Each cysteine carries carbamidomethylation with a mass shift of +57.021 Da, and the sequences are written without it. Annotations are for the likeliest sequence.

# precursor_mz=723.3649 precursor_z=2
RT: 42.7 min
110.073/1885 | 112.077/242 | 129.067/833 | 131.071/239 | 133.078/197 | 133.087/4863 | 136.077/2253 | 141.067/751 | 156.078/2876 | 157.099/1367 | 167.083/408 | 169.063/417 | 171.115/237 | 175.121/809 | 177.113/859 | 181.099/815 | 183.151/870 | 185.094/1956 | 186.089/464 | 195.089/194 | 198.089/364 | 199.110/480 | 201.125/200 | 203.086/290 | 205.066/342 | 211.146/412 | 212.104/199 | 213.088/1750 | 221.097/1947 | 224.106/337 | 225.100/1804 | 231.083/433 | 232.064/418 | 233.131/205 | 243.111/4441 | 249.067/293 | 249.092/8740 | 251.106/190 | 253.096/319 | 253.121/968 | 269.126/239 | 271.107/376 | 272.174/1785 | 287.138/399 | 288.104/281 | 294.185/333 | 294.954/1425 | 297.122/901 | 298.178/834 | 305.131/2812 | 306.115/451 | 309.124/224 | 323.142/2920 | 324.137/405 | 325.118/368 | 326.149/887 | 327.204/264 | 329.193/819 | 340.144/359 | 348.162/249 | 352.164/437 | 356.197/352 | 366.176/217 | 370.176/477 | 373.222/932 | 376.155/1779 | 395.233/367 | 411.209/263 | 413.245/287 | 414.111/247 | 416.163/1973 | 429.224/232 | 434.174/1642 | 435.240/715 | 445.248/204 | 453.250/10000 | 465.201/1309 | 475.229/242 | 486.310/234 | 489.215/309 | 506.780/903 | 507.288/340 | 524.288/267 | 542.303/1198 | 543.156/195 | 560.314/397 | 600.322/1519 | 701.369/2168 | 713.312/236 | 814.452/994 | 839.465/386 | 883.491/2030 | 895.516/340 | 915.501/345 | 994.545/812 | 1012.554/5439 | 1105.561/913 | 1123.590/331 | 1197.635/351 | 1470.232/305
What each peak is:
- 156.08: y1
- 243.11: y2
- 356.20: y3
- 453.25: y4
- 600.32: y5
- 701.37: y6
- 814.45: y7
- 915.50: y8
- 1012.55: y9
- 506.78: y9²⁺
- 1197.64: y11
- 249.09: b2
- 306.12: b3
- 434.17: b4
- 225.10: y2-H2O
- 435.24: y4-H2O
- 994.55: y9-H2O
- 1123.59: y10-NH3
- 185.09: b2-CH4SO
- 231.08: b2-H2O
- 288.10: b3-H2O
- 370.18: b4-CH4SO
- 416.16: b4-H2O
- 221.10: a2
- 171.12: int(PT-CO)
- 181.10: int(PT-H2O)
- 183.15: int(PI-CO)
- 186.09: int(GQ)
- 199.11: int(PT)
- 201.13: int(IS)
- 211.15: int(PI)
- 269.13: int(TGQ-H2O)
- 287.14: int(TGQ)
- 298.18: int(PIS)
- 413.25: int(PTIT)
- 445.25: int(FPIS)
- 560.31: int(PTITF)
- 110.07: imm. H
ID: M(+15.99)TGQPTITFPISH [near certain]
Molecular formula: C64H100N16O20S; Calculated mass: 1444.7021 Da; Precursor error: +9.1 ppm; Intensity explained: 56%; Bonds covered: 11 of 12; Source protein: Phosphorylase b kinase regulatory subunit alpha, skeletal muscle isoform (PHKA1, P46020); Measured neutral mass: 1444.715 Da; Stretches of unproven order: M1-T2

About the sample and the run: This one is from Homo sapiens. The spectra were recorded with HCD fragmentation.